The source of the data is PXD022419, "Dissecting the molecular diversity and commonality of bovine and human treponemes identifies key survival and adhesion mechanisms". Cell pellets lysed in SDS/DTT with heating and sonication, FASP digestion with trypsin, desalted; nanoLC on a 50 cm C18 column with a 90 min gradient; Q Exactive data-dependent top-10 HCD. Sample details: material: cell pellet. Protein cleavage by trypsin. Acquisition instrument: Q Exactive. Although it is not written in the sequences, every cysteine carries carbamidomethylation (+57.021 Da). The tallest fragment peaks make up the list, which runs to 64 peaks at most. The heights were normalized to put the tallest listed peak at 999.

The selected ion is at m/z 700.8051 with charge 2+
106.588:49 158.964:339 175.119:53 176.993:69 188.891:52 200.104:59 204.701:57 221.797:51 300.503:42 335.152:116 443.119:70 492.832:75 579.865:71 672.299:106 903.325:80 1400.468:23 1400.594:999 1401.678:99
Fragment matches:
m/z 175.119: y1
m/z 200.104: b2
m/z 335.152: y2
m/z 672.299: y5
m/z 1400.594: p
Assignment: AQEERDAHECR
Certainty: 90%
Next best: none close
Modified residues: only the fixed ones; Calculated mass: 1399.5899 Da; Mass error: +4.1 ppm; Matched intensity: 55%; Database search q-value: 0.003; Measured neutral mass: 1399.596 Da; Order taken from the database: A1-Q2, E3-D6, A7-E9